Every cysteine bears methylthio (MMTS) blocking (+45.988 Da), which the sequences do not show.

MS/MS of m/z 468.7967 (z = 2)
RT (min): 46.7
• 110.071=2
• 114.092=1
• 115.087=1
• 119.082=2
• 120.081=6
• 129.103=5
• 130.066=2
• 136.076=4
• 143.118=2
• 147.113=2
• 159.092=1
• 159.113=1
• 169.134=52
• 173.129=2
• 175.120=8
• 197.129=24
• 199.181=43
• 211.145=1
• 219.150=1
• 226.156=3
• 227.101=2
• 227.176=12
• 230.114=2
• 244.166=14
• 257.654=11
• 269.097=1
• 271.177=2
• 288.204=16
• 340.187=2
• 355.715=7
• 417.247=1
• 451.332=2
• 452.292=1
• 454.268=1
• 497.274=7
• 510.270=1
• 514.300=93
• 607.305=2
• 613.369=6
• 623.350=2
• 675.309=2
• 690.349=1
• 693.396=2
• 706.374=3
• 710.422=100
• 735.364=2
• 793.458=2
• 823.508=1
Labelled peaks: 175.120 = y1 +R, 288.204 = y2 +L, 417.247 = y3 +E, 514.300 = y4 +P, 257.654 = y4^2+, 613.369 = y5 +V, 710.422 = y6 +P, 355.715 = y6^2+, 823.508 = y7 +L, 227.176 = b2 +IL, 271.177 = y2-NH3, 497.274 = y4-NH3, 693.396 = y6-NH3, 199.181 = a2, 169.134 = int. PV-CO, 197.129 = int. PV, 211.145 = int. LP, 340.187 = int. PEL
Match: ILPVPELR
ID confidence: 99%
Precursor mass error: -1.7 ppm
Bond coverage: 7 of 7
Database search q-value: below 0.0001
Source protein: Presequence protease, mitochondrial (CYM1, P32898)
Location: 34-41

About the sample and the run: The sample was prepared from Saccharomyces cerevisiae. The sample: material: mitochondria; method: Orbitrap Exploris 480, DDA positive mode. The proteins had been digested by trypsin.